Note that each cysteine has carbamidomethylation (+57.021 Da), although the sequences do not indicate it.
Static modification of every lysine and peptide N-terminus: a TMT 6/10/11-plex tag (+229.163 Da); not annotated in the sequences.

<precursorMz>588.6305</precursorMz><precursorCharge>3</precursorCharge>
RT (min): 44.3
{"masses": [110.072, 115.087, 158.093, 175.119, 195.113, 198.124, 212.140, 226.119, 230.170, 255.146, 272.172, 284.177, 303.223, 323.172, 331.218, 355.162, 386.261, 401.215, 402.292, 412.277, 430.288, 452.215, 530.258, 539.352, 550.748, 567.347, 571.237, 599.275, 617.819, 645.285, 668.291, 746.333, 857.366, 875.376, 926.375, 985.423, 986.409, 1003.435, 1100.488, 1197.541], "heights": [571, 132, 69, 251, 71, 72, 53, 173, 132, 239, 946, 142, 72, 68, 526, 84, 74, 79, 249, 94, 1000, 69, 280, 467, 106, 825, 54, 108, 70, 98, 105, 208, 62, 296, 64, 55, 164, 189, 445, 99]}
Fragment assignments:
imm H: 110.072
y1-NH3+: 158.093
y1+: 175.119
internal PP: 195.113
internal PQ-CO: 198.124
internal PQ: 226.119
tag ion: 230.170
y2-NH3+: 255.146
y2+: 272.172
b3++: 284.177
a1+: 303.223
internal PPQ: 323.172
b1+: 331.218
internal PQE: 355.162
y3+: 401.215
a2+: 402.292
b2-H2O+: 412.277
b2+: 430.288
internal PPQE: 452.215
y4+: 530.258
a3+: 539.352
y9++: 550.748
b3+: 567.347
internal PQETD: 571.237
y10++: 599.275
b9++: 617.819
y5+: 645.285
internal PPQETD: 668.291
y6+: 746.333
y7-H2O+: 857.366
y7+: 875.376
y8-H2O+: 985.423
y8-NH3+: 986.409
y8+: 1003.435
y9+: 1100.488
y10+: 1197.541
Call: TVHPPQETDEEPR
Certainty: confident, 99%
Runners-up: n/a
Modified residues: only the fixed ones | Formula: C72[13C]4H119N20[15N]O27 | Share of listed intensity explained: 96% | Bonds covered: 12 of 12 | Source protein: Large ribosomal subunit protein uL22m (mRpL22, Q9VXB5) | Location: 76-88 | Residues whose order the peaks leave open: none

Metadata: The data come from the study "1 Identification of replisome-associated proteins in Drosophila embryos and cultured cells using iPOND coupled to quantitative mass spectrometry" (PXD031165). The analysed material came from Drosophila melanogaster. Recorded for this sample: extract: iPOND streptavidin pull-down of EdU-labelled nascent chromatin; multiplexed conditions: EdU pulse and thymidine chase replicates. The peptides result from digestion with trypsin. Fragment ions were generated by HCD.